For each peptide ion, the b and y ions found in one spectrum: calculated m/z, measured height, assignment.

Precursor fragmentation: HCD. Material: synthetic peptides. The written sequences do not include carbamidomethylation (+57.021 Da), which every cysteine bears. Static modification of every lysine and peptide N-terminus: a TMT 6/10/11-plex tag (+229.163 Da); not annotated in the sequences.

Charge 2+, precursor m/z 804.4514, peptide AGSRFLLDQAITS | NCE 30
(207.098,11%) "y2"; (301.207,3%) "b1"; (320.182,1%) "y3"; (431.261,1%) "b6(2+)";
(487.803,5%) "b7(2+)"; (519.277,2%) "y5"; (545.316,100%) "b8(2+)"; (601.362,2%) "b4";
(609.346,27%) "b9(2+)"; (644.864,87%) "b10(2+)"; (701.406,89%) "b11(2+)"; (748.430,4%) "b5";
(751.930,42%) "b12(2+)"; (861.514,2%) "b6"; (974.598,2%) "b7"; (1089.625,6%) "b8";
(1217.684,2%) "b9"; (1288.721,5%) "b10"; (1307.695,1%) "y12"; (1401.805,2%) "b11"

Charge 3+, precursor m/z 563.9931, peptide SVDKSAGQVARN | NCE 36
(317.202,20%) "b1"; (444.781,10%) "b4(2+)"; (488.297,20%) "b5(2+)"; (523.816,30%) "b6(2+)";
(531.298,70%) "b3"; (552.327,30%) "b7(2+)"; (580.341,80%) "y9(2+)"; (616.356,100%) "b8(2+)";
(637.854,20%) "y10(2+)"; (644.347,10%) "y6"; (665.890,30%) "b9(2+)"; (687.389,10%) "y11(2+)";
(701.409,30%) "b10(2+)"; (715.385,20%) "y7"; (802.417,10%) "y8"

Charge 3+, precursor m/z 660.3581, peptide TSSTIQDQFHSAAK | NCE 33
(331.218,5%) "b1"; (371.724,47%) "y5(2+)"; (376.276,21%) "y1"; (418.250,3%) "b2";
(445.258,9%) "y6(2+)"; (447.313,31%) "y2"; (505.282,4%) "b3"; (509.288,8%) "y7(2+)";
(518.350,47%) "y3"; (566.801,4%) "y8(2+)"; (605.382,100%) "y4"; (606.330,17%) "b4";
(630.830,2%) "y9(2+)"; (687.372,1%) "y10(2+)"; (687.846,18%) "b10(2+)"; (719.414,28%) "b5";
(731.362,13%) "b11(2+)"; (742.441,30%) "y5"; (766.881,4%) "b12(2+)"; (802.399,3%) "b13(2+)";
(824.928,1%) "y13(2+)"; (847.472,10%) "b6"; (889.509,6%) "y6"; (962.499,21%) "b7";
(1017.568,1%) "y7"; (1090.558,16%) "b8"; (1132.595,2%) "y8"; (1237.626,13%) "b9"

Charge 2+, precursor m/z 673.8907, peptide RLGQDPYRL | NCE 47
(132.102,7%) "y1"; (288.203,13%) "y2"; (342.721,6%) "b4(2+)"; (386.271,26%) "b1";
(400.235,50%) "b5(2+)"; (448.761,6%) "b6(2+)"; (451.266,5%) "y3"; (548.319,100%) "y4";
(556.377,13%) "b3"; (684.435,20%) "b4"; (799.462,57%) "b5"; (848.426,10%) "y7"